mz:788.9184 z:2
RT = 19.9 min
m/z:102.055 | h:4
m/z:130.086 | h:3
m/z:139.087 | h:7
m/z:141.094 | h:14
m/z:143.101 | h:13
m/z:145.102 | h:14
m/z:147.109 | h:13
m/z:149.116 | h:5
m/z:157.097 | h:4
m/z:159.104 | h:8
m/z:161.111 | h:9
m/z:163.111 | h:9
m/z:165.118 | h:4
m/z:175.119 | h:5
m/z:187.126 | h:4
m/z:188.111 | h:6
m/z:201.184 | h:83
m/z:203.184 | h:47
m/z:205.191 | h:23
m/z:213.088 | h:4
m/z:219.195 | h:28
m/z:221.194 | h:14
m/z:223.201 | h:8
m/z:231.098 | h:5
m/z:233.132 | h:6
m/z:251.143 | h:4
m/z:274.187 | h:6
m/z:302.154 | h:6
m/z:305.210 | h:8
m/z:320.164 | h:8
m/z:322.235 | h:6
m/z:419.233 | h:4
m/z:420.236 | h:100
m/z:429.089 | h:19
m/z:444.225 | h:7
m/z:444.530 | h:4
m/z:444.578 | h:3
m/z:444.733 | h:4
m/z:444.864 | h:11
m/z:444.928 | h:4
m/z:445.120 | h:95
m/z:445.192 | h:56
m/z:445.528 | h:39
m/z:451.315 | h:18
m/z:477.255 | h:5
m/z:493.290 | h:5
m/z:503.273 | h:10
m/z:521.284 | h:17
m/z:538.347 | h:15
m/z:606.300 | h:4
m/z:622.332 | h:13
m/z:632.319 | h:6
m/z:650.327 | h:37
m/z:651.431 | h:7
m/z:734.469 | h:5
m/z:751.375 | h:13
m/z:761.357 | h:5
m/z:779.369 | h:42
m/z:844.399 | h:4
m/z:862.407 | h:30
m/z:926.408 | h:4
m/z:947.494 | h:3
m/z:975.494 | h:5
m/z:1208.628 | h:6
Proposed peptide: [iTRAQ8plex]-DTEEM[Oxidation]LSK[iTRAQ8plex] - 0.99
Modifications: an iTRAQ 8-plex tag on the N-terminus, oxidation on M5 and an iTRAQ 8-plex tag on K8
Precursor error: -3.4 ppm
Matched intensity: 35%
Cleavages seen: 7 of 7
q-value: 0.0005
Labelled peaks:
102.055	E immonium
305.210	intact tag
420.236	b1
451.315	y1
493.290	a2
503.273	b2-H2O
521.284	b2
538.347	y2
622.332	a3
632.319	b3-H2O
650.327	b3
651.431	y3
734.469	y4-CH4SO
751.375	a4
761.357	b4-H2O
779.369	b4
862.407	b5-CH4SO
926.408	b5
975.494	b6-CH4SO

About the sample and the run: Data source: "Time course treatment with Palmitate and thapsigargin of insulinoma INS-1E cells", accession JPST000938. The sample was prepared from Rattus rattus. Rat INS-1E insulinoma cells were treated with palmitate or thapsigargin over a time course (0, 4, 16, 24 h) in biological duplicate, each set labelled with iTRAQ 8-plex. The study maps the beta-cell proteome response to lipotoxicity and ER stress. The sample: material: INS-1E insulinoma cells; strain: INS-1E. Protein cleavage by trypsin. Fragmentation: HCD; instrument: LTQ Orbitrap Velos.